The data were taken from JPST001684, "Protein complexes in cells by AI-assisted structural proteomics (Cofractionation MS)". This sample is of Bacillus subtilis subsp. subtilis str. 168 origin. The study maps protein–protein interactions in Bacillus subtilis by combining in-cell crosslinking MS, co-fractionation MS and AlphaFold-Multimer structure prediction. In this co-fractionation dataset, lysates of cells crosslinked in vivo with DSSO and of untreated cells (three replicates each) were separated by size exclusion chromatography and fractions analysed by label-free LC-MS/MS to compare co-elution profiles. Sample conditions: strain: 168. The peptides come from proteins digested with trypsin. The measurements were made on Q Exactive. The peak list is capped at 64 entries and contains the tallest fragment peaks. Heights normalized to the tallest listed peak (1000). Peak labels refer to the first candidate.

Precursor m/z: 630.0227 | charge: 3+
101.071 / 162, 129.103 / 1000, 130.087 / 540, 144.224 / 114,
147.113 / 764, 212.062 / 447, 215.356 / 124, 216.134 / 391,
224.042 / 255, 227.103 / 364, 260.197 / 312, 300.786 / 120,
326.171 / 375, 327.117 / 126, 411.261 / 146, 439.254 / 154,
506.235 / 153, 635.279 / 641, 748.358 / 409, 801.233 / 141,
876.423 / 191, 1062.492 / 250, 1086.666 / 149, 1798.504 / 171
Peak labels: y1 at 147.113, y2 at 260.197, b4 at 506.235, b5 at 635.279, b6 at 748.358, b7 at 876.423, y1-H2O at 129.103, y1-NH3 at 130.087, SK internal at 216.134, PE internal at 227.103, PEV internal at 326.171, PEVI internal at 439.254, Q immonium at 101.071
Best match: REGYELQVSKPEVIIK (confidence 90%)
Molecular formula: C85H142N22O26
Precursor mass error: -0.2 ppm
Backbone bonds with an ion: 6 of 15
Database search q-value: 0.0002
Taxon: Bacillus subtilis
Stretches of unproven order: R1-Y4, V8-I14